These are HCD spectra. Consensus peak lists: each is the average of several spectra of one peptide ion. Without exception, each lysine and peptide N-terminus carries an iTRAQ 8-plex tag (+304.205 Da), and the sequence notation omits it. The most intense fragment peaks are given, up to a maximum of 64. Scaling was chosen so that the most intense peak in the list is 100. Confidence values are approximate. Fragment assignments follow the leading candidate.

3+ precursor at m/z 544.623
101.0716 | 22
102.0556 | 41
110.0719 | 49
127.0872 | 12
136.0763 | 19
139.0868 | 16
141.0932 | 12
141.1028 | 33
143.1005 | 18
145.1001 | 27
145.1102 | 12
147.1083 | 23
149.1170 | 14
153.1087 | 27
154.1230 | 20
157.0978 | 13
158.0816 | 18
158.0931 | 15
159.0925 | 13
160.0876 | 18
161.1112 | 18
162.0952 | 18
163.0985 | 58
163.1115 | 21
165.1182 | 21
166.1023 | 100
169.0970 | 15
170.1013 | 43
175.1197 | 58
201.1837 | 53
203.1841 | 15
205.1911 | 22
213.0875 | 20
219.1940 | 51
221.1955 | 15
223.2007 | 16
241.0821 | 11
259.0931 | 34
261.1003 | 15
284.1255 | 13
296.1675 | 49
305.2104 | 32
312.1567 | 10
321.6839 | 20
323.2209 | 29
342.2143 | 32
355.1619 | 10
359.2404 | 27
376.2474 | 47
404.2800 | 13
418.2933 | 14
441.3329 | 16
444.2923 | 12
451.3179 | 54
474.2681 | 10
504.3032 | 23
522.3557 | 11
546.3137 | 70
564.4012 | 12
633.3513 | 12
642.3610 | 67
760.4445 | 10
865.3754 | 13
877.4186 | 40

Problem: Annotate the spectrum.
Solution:
y1 175.1197
y3 359.2404
y4 474.2681
y6 642.3610
y6^2+ 321.6839
b1 376.2474
b2 504.3032
b3 633.3513
b5 877.4186
y1-NH3 158.0931
y3-NH3 342.2143
int. PAD 284.1255
int. PADA 355.1619
Imm-Q 101.0716
Imm-E 102.0556
tag ion 305.2104

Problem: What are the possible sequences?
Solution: AQEEDLPADALR
P(correct): 99%

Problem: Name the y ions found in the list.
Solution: y1, y3, y4 and y6.

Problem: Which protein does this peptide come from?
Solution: Ribosomal RNA small subunit methyltransferase I (rsmI, P67087), residues 237 to 248.

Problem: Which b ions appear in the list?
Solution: b1, b2, b3 and b5.

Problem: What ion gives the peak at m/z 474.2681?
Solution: Ion: y4. m/z: 474.2681. Corresponds to the last 4 residues (DALR), charge 1+.